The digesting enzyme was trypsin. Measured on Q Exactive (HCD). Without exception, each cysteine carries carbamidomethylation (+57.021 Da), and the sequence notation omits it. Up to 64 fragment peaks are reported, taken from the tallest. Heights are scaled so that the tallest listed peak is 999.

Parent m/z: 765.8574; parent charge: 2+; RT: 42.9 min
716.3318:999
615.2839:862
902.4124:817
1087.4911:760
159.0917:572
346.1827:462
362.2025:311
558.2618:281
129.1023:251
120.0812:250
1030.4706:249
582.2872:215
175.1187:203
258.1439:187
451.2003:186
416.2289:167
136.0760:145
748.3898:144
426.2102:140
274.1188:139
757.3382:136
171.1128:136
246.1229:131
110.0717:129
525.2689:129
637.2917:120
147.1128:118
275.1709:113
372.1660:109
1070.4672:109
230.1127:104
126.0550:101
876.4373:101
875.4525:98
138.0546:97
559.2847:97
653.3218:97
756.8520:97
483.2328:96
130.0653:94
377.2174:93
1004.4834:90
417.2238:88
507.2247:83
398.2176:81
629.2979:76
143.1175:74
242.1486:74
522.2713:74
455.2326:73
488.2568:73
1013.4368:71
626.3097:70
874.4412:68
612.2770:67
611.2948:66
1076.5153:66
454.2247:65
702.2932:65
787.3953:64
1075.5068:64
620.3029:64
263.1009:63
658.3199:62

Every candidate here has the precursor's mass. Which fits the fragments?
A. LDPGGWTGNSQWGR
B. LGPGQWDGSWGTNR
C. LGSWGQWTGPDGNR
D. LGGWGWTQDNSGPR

C, namely LGSWGQWTGPDGNR. Per candidate, the matched b and y ions number 1 for A, 2 for B, 12 for C and 3 for D.

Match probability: 0.99
Peak identities: a2+ 143.12, imm W 159.09, b2+ 171.11, y1+ 175.12, internal-SW-CO 246.12, b3+ 258.14, internal-SW 274.12, y3+ 346.18, internal-WGQ 372.17, b4-H2O+ 426.21, b5-H2O+ 483.23, y9-NH3++ 507.22, y5+ 558.26, b6-H2O+ 611.29, b6-NH3+ 612.28, y6+ 615.28, b6+ 629.30, y11++ 637.29, y7+ 716.33, precursor-H2O++ 756.85, precursor-NH3++ 757.34, y8+ 902.41, y9-NH3+ 1013.44, y9+ 1030.47, y10-NH3+ 1070.47, y10+ 1087.49